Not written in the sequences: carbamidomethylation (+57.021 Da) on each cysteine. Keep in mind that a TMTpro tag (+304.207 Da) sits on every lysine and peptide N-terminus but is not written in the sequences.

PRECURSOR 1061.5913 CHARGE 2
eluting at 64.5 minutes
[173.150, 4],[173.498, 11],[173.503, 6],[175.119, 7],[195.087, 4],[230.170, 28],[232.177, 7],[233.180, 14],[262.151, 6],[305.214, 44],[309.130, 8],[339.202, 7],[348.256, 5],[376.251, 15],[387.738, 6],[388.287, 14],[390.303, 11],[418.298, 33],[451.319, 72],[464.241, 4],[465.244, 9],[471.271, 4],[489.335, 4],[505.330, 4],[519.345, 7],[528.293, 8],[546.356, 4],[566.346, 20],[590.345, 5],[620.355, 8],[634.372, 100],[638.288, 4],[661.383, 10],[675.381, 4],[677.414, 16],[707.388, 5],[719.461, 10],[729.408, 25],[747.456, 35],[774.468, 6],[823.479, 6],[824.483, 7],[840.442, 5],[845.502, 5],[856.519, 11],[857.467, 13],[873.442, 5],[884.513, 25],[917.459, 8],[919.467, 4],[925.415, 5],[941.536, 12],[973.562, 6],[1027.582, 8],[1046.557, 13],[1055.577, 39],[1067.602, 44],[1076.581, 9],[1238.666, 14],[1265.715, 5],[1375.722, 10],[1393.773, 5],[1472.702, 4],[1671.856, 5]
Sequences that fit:
1. LTDIHGNPLQYDK (0.99)
Chemical formula: C83[13C]14H154N20[15N]4O28 | Calculated monoisotopic mass: 2121.1715 Da | Precursor error: -1.6 ppm | Cleavages seen: 11 of 12 | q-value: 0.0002 | Neutral mass: 2121.168 Da | Order not fixed by the main ion series: P8-L9
What each peak is:
195.087	int. HG
305.214	tag ion
309.130	int. HGN
339.202	int. PLQ
390.303	a1
418.298	b1
451.319	y1
471.271	b6²⁺
519.345	b2
528.293	b7²⁺
566.346	y2
634.372	b3
719.461	a4
729.408	y3
747.456	b4
840.442	y4-NH3
856.519	a5
857.467	y4
884.513	b5
941.536	b6
1027.582	a7
1055.577	b7
1067.602	y6
1238.666	y8
1265.715	b9
1375.722	y9
1393.773	b10
1671.856	b12

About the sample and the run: The sample was prepared from Rattus norvegicus. Recorded for this sample: material: whole brain. Proteolytic enzyme: trypsin. Mass spectrometer: Orbitrap Fusion. Fragmentation method: HCD.